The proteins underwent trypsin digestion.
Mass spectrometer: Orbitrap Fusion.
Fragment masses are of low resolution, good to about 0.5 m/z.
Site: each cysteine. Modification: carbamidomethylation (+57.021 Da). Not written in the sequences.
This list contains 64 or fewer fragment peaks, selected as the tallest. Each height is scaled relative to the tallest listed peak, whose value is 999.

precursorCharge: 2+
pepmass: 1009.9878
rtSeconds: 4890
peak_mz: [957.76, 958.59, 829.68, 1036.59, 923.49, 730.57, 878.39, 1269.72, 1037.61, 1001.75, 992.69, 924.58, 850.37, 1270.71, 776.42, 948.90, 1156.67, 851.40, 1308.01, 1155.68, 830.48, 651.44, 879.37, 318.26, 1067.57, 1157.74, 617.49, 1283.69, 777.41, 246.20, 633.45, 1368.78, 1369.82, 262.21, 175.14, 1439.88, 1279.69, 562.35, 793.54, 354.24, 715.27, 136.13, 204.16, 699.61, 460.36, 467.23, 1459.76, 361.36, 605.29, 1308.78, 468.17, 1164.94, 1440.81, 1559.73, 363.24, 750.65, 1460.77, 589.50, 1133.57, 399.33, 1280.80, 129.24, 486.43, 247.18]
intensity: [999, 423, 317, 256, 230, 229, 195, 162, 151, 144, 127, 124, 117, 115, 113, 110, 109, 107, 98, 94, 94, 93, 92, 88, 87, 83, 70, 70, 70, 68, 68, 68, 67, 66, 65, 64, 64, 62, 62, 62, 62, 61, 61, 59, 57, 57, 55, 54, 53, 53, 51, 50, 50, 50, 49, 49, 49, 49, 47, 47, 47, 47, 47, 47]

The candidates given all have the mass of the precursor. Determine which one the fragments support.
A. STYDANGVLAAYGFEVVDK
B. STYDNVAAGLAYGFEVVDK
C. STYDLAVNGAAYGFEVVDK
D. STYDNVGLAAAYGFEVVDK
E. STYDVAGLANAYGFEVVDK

C, sequence STYDLAVNGAAYGFEVVDK. Matched fragment ions of the b and y series: 10 for A, 11 for B, 16 for C, 11 for D and 11 for E.

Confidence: 0.99
Marked peaks: y18-18^2 = 957.76 | y12 = 1269.72 | b10 = 992.69 | y12 13C = 1270.71 | y7-17 = 776.42 | y11 = 1155.68 | b6 = 651.44 | b13 = 1283.69 | y7-17 13C = 777.41 | b6-18 = 633.45 | y13 = 1368.78 | y13 13C = 1369.82 | y2 = 262.21 | y14 = 1439.88 | b5-18 = 562.35 | y7 = 793.54 | imm Y = 136.13 | y4 = 460.36 | b4 = 467.23 | y3 = 361.36 | y14 13C = 1440.81 | b15 = 1559.73 | b7 = 750.65 | y5 = 589.50 | y1-18 = 129.24